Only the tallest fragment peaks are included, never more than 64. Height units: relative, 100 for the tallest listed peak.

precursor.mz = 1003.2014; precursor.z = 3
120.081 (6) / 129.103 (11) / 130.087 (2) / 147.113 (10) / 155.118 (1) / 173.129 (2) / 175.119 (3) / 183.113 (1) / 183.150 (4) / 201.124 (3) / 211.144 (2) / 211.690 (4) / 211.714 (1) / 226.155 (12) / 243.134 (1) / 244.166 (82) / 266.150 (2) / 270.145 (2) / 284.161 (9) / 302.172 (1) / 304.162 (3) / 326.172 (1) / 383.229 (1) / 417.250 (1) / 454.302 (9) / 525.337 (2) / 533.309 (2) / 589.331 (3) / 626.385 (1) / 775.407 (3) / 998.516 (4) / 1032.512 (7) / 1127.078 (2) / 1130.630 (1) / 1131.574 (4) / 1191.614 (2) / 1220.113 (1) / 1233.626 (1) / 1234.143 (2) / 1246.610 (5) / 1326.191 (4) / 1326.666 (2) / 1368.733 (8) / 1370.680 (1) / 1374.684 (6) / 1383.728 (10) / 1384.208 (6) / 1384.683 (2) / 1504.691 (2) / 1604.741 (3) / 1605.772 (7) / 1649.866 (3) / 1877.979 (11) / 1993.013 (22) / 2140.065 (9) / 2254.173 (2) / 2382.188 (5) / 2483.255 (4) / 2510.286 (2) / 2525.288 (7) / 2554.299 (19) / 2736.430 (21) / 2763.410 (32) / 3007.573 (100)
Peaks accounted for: 120.081 immonium F; 129.103 y1-H2O; 130.087 y1-NH3; 147.113 y1; 226.155 y2-H2O; 244.166 y2; 266.150 internal PVS-H2O; 270.145 internal TAP; 284.161 internal PVS; 383.229 internal TAPI; 454.302 y4; 525.337 y5; 533.309 b9²⁺; 626.385 y6; 1127.078 b19²⁺; 1130.630 y10; 1191.614 b20²⁺; 1233.626 b21-NH3²⁺; 1326.191 b23²⁺; 1649.866 b14; 1877.979 b16; 1993.013 b17; 2140.065 b18; 2382.188 b20; 2483.255 b21; 2554.299 b22; 3007.573 prec
Best match: LRNIRPVSEQENVNIDDFLETAPIPK
Posterior probability: 0.90
Alternatives: none found
Modifications: none
Precursor error: +1.6 ppm
Matched intensity: 66%
Bond coverage: 12 of 25
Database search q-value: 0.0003
Protein match: 3'-5' exoribonuclease YhaM (yhaM, O07521)
Location: 84-109
Species: Bacillus subtilis
Order taken from the database: L1-E9, Q10-N14, I15-D16

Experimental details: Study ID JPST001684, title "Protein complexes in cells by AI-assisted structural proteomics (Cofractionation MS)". Source species: Bacillus subtilis subsp. subtilis str. 168. The peptides result from digestion with trypsin. The instrument was Q Exactive.